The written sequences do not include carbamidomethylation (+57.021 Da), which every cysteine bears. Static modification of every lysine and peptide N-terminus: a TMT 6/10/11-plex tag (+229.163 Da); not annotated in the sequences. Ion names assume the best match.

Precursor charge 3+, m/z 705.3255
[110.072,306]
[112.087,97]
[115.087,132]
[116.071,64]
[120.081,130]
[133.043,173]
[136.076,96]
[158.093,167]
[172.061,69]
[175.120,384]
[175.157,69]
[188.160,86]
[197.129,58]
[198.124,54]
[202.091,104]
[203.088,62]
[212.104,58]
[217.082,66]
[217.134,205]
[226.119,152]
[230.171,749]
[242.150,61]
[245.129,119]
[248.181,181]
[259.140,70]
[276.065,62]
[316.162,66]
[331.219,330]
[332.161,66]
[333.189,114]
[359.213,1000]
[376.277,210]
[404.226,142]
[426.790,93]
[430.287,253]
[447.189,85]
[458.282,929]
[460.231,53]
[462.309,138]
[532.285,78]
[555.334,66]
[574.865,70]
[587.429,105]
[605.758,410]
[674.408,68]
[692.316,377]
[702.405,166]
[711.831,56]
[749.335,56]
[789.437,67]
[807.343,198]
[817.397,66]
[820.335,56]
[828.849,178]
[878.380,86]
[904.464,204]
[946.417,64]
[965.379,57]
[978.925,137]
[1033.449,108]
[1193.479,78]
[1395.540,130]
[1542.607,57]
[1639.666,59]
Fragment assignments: y1 at 175.120, y3 at 333.189, y4 at 404.226, y5 at 532.285, y6 at 692.316, y7 at 807.343, y10++ at 605.758, y14++ at 828.849, y15++ at 878.380, b1 at 359.213, b2 at 458.282, b3 at 555.334, b4 at 702.405, b5 at 789.437, b6 at 904.464, b10++ at 711.831, y1-NH3 at 158.093, y2-NH3 at 259.140, y3-NH3 at 316.162, y8-NH3 at 946.417, y9-NH3 at 1033.449, y10-NH3 at 1193.479, y12-NH3 at 1395.540, y13-NH3 at 1542.607, y14-NH3 at 1639.666, y14-NH3++ at 820.335, a1 at 331.219, a2 at 430.287, a4 at 674.408, int. VP at 197.129, int. PF-CO at 217.134, int. PF at 245.129, int. N[+0.9840]C at 276.065, int. PFS at 332.161, int. PFSN[+0.9840] at 447.189, imm(R-NH3) at 112.087, imm(F) at 120.081, imm(C(cam)) at 133.043, intact tag at 230.171
Peptide: EVPFSN[+0.9840]CSRDCQAGTR, probability 99%
Modified residues: deamidation on N6
Chemical formula: C82[13C]4H137N26[15N]O31S2
Precursor mass error: +1.3 ppm
Bond coverage: 12 of 15
From protein: Extracellular calcium-sensing receptor (Casr, Q9QY96)
Residues: 536-551
Precursor neutral mass: 2112.955 Da

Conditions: The sample was sourced from Mus musculus. Sample conditions: strain: C57BL/6J; material: pancreatic islets.